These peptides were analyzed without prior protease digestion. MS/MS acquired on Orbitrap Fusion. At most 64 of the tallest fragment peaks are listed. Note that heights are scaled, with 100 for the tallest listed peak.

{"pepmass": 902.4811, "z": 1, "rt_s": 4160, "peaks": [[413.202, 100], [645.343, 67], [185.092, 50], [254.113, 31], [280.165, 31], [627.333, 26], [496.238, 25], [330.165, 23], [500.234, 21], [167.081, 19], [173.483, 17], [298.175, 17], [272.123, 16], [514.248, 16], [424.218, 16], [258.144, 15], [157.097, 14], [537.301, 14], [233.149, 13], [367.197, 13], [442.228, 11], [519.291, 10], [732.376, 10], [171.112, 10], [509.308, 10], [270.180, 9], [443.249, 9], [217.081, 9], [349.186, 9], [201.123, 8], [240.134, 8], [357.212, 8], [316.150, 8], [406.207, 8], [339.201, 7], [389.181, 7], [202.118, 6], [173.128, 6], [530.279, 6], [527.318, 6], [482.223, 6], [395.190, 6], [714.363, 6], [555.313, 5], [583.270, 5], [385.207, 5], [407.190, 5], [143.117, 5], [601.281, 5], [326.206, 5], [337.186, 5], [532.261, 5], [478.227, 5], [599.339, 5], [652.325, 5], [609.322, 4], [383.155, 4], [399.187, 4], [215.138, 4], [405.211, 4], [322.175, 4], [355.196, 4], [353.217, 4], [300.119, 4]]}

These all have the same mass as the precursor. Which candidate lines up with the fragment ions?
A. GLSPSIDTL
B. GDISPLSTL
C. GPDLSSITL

Answer: A

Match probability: 0.99
Matched peaks: 143.117 (a2), 171.112 (b2), 215.138 (y2-H2O), 233.149 (y2), 254.113 (int. SPS-H2O), 258.144 (b3), 272.123 (int. SPS), 280.165 (int. LSP-H2O), 298.175 (int. LSP), 316.150 (int. SID), 330.165 (y3-H2O), 337.186 (b4-H2O), 355.196 (b4), 385.207 (int. LSPS), 413.202 (int. PSID), 424.218 (b5-H2O), 442.228 (b5), 443.249 (y4-H2O), 514.248 (int. PSIDT), 527.318 (a6), 530.279 (y5-H2O), 537.301 (b6-H2O), 555.313 (b6), 627.333 (y6-H2O), 645.343 (y6), 652.325 (b7-H2O), 714.363 (y7-H2O), 732.376 (y7)